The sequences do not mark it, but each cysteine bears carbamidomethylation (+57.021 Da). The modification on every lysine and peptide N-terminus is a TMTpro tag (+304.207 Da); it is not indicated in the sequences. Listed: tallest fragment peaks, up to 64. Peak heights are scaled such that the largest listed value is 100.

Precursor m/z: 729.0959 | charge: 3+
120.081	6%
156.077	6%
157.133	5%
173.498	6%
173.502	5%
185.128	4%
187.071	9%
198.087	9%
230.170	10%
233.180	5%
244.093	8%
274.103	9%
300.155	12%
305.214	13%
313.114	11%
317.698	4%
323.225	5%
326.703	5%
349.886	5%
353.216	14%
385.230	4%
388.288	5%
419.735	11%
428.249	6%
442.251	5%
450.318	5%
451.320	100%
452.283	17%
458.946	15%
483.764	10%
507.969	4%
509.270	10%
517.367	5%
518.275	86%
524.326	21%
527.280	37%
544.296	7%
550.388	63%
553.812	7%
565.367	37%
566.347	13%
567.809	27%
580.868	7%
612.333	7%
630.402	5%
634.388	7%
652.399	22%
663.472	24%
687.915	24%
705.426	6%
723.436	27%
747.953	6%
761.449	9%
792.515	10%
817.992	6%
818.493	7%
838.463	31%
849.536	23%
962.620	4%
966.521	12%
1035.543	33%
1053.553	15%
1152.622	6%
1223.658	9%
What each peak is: y1 +K 451.32, y2 +V 550.39, y3 +L 663.47, y4 +E 792.52, y5 +G 849.54, y6 +L 962.62, b1 +F 452.28, b2 +I 565.37, b3 +S 652.40, b4 +A 723.44, b5 +D 838.46, b6 +Q 966.52, b7 +S 1053.55, b8 +V 1152.62, b9 +A 1223.66, b3-H2O 634.39, b4-H2O 705.43, b7-H2O 1035.54, int AL-CO 157.13, int AL 185.13, int AD 187.07, int DQ 244.09, int SAD 274.10, int LGE 300.16, F immonium 120.08, tag ion 305.21
Peptide call: FISADQSVALGELVK
Match confidence: 99%
Competing matches: none close
Modifications: only the fixed ones
Elemental formula: C87[13C]14H167N19[15N]4O29
Calculated mass: 2184.2651 Da
Precursor error: +0.3 ppm
Bonds covered: 14 of 14
Stretches of unproven order: none

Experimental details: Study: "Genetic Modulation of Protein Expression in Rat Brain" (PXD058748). This one is from Rattus norvegicus. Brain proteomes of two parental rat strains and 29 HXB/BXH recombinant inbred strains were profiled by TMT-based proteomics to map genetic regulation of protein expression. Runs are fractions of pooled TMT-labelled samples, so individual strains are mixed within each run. Sample conditions: material: whole brain. Proteolysis: trypsin. The peptide ions were fragmented by HCD; the mass spectrometer was Orbitrap Fusion.